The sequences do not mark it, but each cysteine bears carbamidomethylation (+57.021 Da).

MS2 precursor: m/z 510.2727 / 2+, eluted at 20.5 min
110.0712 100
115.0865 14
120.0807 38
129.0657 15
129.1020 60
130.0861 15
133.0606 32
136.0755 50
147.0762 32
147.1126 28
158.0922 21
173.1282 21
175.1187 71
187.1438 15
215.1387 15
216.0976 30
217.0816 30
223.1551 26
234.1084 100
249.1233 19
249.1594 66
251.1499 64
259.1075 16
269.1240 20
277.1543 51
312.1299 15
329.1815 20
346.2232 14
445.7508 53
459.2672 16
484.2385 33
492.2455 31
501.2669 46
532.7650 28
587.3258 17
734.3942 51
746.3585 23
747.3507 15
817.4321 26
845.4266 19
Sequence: ERFQQGVR
Match confidence: 99%
Modifications: none
Chemical formula: C43H70N16O13
Calculated monoisotopic mass: 1018.5308 Da
Precursor error: +0.0 ppm
Intensity explained: 30%
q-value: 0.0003
Measured neutral mass: 1018.531 Da
Order not shown by the fragments: Q5-G6
Identified fragments:
immonium F: 120.0807
y1-NH3: 158.0922
y1: 175.1187
b2-NH3: 269.1240
y7^2+: 445.7508
y4: 459.2672
precursor-H2O^2+: 501.2669
y5: 587.3258
y6: 734.3942
b6: 746.3585
a7: 817.4321
b7: 845.4266

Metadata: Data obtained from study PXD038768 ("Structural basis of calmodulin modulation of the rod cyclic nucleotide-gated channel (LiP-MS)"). The sample was sourced from Bos taurus. Experimental condition: material: rod outer segment membranes. Digestion protease: trypsin. Instrument: Orbitrap Exploris 480 (fragmentation by HCD).